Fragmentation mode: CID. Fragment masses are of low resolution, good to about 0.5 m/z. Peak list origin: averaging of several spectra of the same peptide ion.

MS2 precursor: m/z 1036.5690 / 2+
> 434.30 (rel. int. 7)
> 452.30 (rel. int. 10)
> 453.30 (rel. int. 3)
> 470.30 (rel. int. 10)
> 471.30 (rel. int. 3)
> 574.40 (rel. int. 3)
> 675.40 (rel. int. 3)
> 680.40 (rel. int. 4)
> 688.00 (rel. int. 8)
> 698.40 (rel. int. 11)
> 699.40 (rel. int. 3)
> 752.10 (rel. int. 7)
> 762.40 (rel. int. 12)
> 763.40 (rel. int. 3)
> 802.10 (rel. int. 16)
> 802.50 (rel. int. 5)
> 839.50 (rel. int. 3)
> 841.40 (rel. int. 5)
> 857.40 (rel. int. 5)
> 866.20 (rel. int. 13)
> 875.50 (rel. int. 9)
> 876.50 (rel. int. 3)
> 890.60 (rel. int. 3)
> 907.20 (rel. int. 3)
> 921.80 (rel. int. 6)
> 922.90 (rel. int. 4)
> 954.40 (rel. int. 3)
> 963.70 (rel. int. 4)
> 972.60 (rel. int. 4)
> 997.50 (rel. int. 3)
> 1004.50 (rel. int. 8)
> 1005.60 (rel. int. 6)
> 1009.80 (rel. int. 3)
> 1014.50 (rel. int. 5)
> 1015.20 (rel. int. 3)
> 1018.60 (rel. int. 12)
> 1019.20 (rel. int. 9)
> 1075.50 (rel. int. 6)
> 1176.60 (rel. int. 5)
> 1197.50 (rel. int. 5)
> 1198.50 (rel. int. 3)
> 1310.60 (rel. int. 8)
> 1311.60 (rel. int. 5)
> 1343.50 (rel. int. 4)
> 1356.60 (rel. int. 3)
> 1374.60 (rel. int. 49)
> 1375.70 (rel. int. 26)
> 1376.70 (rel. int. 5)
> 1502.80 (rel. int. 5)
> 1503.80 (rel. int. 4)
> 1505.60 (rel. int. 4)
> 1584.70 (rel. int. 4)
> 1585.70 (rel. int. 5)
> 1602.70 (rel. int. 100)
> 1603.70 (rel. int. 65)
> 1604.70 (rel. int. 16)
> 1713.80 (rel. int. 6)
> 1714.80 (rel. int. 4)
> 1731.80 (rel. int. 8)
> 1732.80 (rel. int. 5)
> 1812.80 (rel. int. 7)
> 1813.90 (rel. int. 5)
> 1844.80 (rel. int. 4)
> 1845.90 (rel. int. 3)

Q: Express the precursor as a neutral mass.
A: Taking the proton mass 1.00728 off the m/z and then multiplying by 2 gives 2071.123 Da.

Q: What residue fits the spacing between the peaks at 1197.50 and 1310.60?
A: Between the peaks lies a gap of 113.10, matching leucine or isoleucine (L/I), for which the residue mass is 113.08.

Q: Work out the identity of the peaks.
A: 1602.70 -> y16 | 1603.70 -> y16 13C | 1374.60 -> y14 | 1375.70 -> y14 13C | 802.10 -> y16^2 | 866.20 -> y17^2 | 762.40 -> y8 | 698.40 -> b6 | 470.30 -> b4 | 452.30 -> b4-H2O | 875.50 -> y9 | 688.00 -> y14^2 | 1004.50 -> y10 | 1310.60 -> b12 | 1731.80 -> y17 | 1812.80 -> b18 | 1075.50 -> y11 | 1005.60 -> y10 13C | 1813.90 -> b18 13C | 1197.50 -> b11 | 1176.60 -> y12 | 1732.80 -> y17 13C | 1311.60 -> b12 13C | 972.60 -> y19^2 | 1584.70 -> y16-H2O | 1844.80 -> y18 | 680.40 -> b6-H2O | 699.40 -> b6 13C | 763.40 -> y8 13C | 997.50 -> b9 | 675.40 -> y7 | 471.30 -> b4 13C | 876.50 -> y9 13C | 1198.50 -> b11 13C | 1845.90 -> y18 13C | 574.40 -> y6 | 1356.60 -> y14-H2O

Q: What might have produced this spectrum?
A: KVLEPMPTTAEISTSGAVLK
Posterior probability: 0.99

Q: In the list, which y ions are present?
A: y6, y7, y8, y9, y10, y11, y12, y14, y16, y17, y18 and y19.

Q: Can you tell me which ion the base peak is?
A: You are looking at y16 at m/z 1602.70, which corresponds to the last 16 residues (PMPTTAEISTSGAVLK), charge 1+.

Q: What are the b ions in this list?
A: b4, b6, b9, b11, b12 and b18.

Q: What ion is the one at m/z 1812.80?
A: m/z 1812.80 is identified as b18, representing the first 18 residues (KVLEPMPTTAEISTSGAV), charge 1+.